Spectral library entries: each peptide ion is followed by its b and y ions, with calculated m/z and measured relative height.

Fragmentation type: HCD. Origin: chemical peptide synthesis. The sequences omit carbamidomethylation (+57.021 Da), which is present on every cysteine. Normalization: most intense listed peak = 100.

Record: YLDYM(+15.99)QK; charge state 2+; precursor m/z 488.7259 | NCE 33
147.113 ... 19 "y1", 275.171 ... 24 "y2", 277.155 ... 12 "b2", 392.182 ... 10 "b3", 422.207 ... 26 "y3", 585.270 ... 39 "y4",
700.297 ... 100 "y5", 813.381 ... 35 "y6"

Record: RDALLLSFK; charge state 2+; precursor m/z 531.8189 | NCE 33
147.113 ... 94 "y1", 272.135 ... 8 "b2", 285.174 ... 4 "b5^2", 294.181 ... 65 "y2", 341.716 ... 2 "b6^2", 343.172 ... 2 "b3",
381.213 ... 48 "y3", 385.232 ... 7 "b7^2", 456.257 ... 28 "b4", 494.297 ... 15 "y4", 569.341 ... 85 "b5", 607.381 ... 5 "y5",
682.425 ... 70 "b6", 769.457 ... 100 "b7", 791.503 ... 4 "y7", 906.529 ... 22 "y8", 916.525 ... 42 "b8"

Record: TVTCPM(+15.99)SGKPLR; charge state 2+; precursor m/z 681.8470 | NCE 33
175.119 ... 36 "y1", 201.123 ... 71 "b2", 302.171 ... 19 "b3", 385.256 ... 43 "y3", 451.250 ... 90 "y8^2", 657.404 ... 23 "y6",
901.492 ... 100 "y8"

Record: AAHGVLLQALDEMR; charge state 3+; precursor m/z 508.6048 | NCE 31
143.081 ... 10 "b2", 175.119 ... 65 "y1", 280.140 ... 4 "b3", 306.159 ... 35 "y2", 331.703 ... 6 "b7^2", 332.160 ... 1 "y5^2",
337.162 ... 12 "b4", 395.732 ... 9 "b8^2", 435.202 ... 28 "y3", 436.230 ... 31 "b5", 487.793 ... 4 "b10^2", 488.250 ... 9 "y8^2",
550.229 ... 34 "y4", 662.398 ... 12 "b7", 663.313 ... 12 "y5", 734.350 ... 23 "y6", 790.457 ... 100 "b8", 861.494 ... 13 "b9",
862.409 ... 14 "y7"

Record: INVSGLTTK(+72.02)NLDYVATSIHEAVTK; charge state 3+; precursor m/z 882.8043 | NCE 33
147.113 ... 6 "y1", 228.134 ... 100 "b2", 248.160 ... 11 "y2", 327.203 ... 14 "b3", 347.229 ... 5 "y3", 414.235 ... 5 "b4",
418.266 ... 11 "y4", 442.745 ... 1 "y8^2", 471.256 ... 7 "b5", 493.269 ... 1 "y9^2", 493.779 ... 1 "b9^2", 528.788 ... 3 "y10^2",
547.309 ... 11 "y5", 584.340 ... 5 "b6", 659.854 ... 1 "y12^2", 684.367 ... 25 "y6", 773.909 ... 1 "y14^2", 797.452 ... 9 "y7",
830.931 ... 3 "y15^2", 884.484 ... 19 "y8", 930.989 ... 5 "y16^2", 981.513 ... 6 "y17^2", 982.023 ... 6 "b18^2", 985.531 ... 26 "y9",
986.552 ... 16 "b9", 1032.036 ... 6 "y18^2", 1056.568 ... 57 "y10", 1100.595 ... 1 "b10", 1117.089 ... 3 "y20^2", 1155.637 ... 25 "y11",
1160.605 ... 4 "y21^2", 1318.700 ... 25 "y12", 1328.706 ... 3 "b12", 1433.727 ... 29 "y13", 1546.811 ... 11 "y14", 1660.854 ... 14 "y15",
1661.875 ... 16 "b15", 1860.970 ... 4 "y16", 1962.018 ... 2 "y17"

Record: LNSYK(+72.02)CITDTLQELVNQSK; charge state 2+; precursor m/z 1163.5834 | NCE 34
147.113 ... 10 "y1", 228.134 ... 51 "b2", 234.145 ... 27 "y2", 315.166 ... 45 "b3", 362.203 ... 13 "y3", 476.246 ... 100 "y4",
478.230 ... 10 "b4", 575.315 ... 52 "y5", 678.346 ... 11 "b5", 688.399 ... 39 "y6", 817.441 ... 28 "y7", 945.500 ... 25 "y8",
1058.584 ... 20 "y9", 1159.632 ... 29 "y10", 1274.659 ... 25 "y11", 1375.706 ... 64 "y12", 1488.790 ... 27 "y13"

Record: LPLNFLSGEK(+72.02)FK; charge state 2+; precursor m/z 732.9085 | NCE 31
147.113 ... 26 "y1", 211.144 ... 100 "b2", 294.181 ... 24 "y2", 324.228 ... 16 "b3", 438.271 ... 19 "b4", 440.742 ... 1 "y7^2",
494.297 ... 26 "y3", 514.277 ... 1 "y8^2", 571.298 ... 3 "y9^2", 585.340 ... 21 "b5", 623.340 ... 6 "y4", 627.840 ... 1 "y10^2",
676.366 ... 46 "y11^2", 680.361 ... 32 "y5", 698.424 ... 5 "b6", 767.393 ... 83 "y6", 785.456 ... 2 "b7", 842.477 ... 1 "b8",
880.477 ... 66 "y7", 971.520 ... 3 "b9", 1027.546 ... 49 "y8", 1141.589 ... 66 "y9", 1171.636 ... 2 "b10", 1254.673 ... 41 "y10",
1318.704 ... 1 "b11", 1351.726 ... 13 "y11"

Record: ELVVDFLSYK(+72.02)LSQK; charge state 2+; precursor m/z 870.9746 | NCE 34
147.113 ... 10 "y1", 243.134 ... 100 "b2", 275.171 ... 6 "y2", 342.202 ... 36 "b3", 362.203 ... 34 "y3", 441.271 ... 3 "b4",
475.287 ... 26 "y4", 556.298 ... 3 "b5", 675.404 ... 24 "y5", 703.366 ... 3 "b6", 838.467 ... 24 "y6", 925.499 ... 64 "y7",
1038.583 ... 33 "y8", 1185.651 ... 29 "y9", 1300.678 ... 55 "y10", 1399.747 ... 37 "y11", 1498.815 ... 8 "y12"

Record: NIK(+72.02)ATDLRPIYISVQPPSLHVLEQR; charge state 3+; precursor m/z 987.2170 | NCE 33
175.119 ... 5 "y1", 228.134 ... 10 "b2", 303.178 ... 11 "y2", 391.219 ... 2 "y6^2", 428.250 ... 18 "b3", 432.220 ... 3 "y3",
491.277 ... 1 "y8^2", 492.777 ... 1 "b8^2", 499.287 ... 4 "b4", 539.804 ... 12 "y9^2", 541.304 ... 2 "b9^2", 545.304 ... 6 "y4",
588.330 ... 59 "y10^2", 597.846 ... 3 "b10^2", 600.335 ... 2 "b5", 644.373 ... 6 "y5", 679.377 ... 6 "b11^2", 715.362 ... 1 "b6",
735.919 ... 1 "b12^2", 779.435 ... 3 "b13^2", 781.432 ... 8 "y6", 828.446 ... 2 "b7", 894.516 ... 2 "y7", 941.525 ... 1 "b16^2",
981.548 ... 5 "y8", 984.547 ... 7 "b8", 1078.600 ... 31 "y9", 1123.144 ... 9 "y19^2", 1158.639 ... 6 "b20^2", 1175.653 ... 100 "y10",
1180.658 ... 2 "y20^2", 1194.684 ... 6 "b10", 1231.182 ... 3 "y21^2", 1266.700 ... 10 "y22^2", 1303.712 ... 13 "y11", 1357.747 ... 13 "b11",
1366.758 ... 10 "y23^2", 1402.780 ... 3 "y12", 1470.832 ... 4 "b12", 1489.812 ... 6 "y13", 1557.864 ... 8 "b13", 1656.932 ... 6 "b14",
1784.990 ... 11 "b15"

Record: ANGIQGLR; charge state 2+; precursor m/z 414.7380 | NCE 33
175.119 ... 41 "y1", 186.087 ... 21 "b2", 237.145 ... 2 "y4^2", 243.109 ... 25 "b3", 288.203 ... 4 "y2", 293.687 ... 1 "y5^2",
322.198 ... 2 "y6^2", 345.224 ... 43 "y3", 356.193 ... 8 "b4", 473.283 ... 100 "y4", 586.367 ... 14 "y5", 643.389 ... 67 "y6",
757.432 ... 7 "y7"

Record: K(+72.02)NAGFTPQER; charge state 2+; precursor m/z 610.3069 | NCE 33
175.119 ... 40 "y1", 304.162 ... 4 "y2", 315.166 ... 42 "b2", 386.203 ... 27 "b3", 432.220 ... 3 "y3", 443.225 ... 4 "b4",
529.273 ... 60 "y4", 590.293 ... 3 "b5", 630.321 ... 40 "y5", 691.341 ... 2 "b6", 777.389 ... 26 "y6", 834.410 ... 85 "y7",
905.448 ... 100 "y8", 916.452 ... 2 "b8", 1019.490 ... 49 "y9"

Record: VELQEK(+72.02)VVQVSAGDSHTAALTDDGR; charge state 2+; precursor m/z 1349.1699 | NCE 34
175.119 ... 11 "y1", 229.118 ... 47 "b2", 232.140 ... 94 "y2", 342.202 ... 16 "b3", 347.167 ... 60 "y3", 462.194 ... 18 "y4",
470.261 ... 17 "b4", 563.242 ... 35 "y5", 599.304 ... 33 "b5", 676.326 ... 24 "y6", 747.363 ... 36 "y7", 799.420 ... 53 "b6",
818.400 ... 31 "y8", 898.488 ... 48 "b7", 919.448 ... 36 "y9", 997.556 ... 22 "b8", 1056.507 ... 14 "y10", 1114.543 ... 5 "y21^2",
1125.615 ... 8 "b9", 1143.539 ... 79 "y11", 1224.683 ... 8 "b10", 1258.566 ... 6 "y12", 1315.587 ... 43 "y13", 1386.624 ... 24 "y14",
1473.656 ... 100 "y15", 1572.725 ... 42 "y16", 1700.783 ... 33 "y17", 1799.852 ... 40 "y18", 1898.920 ... 14 "y19"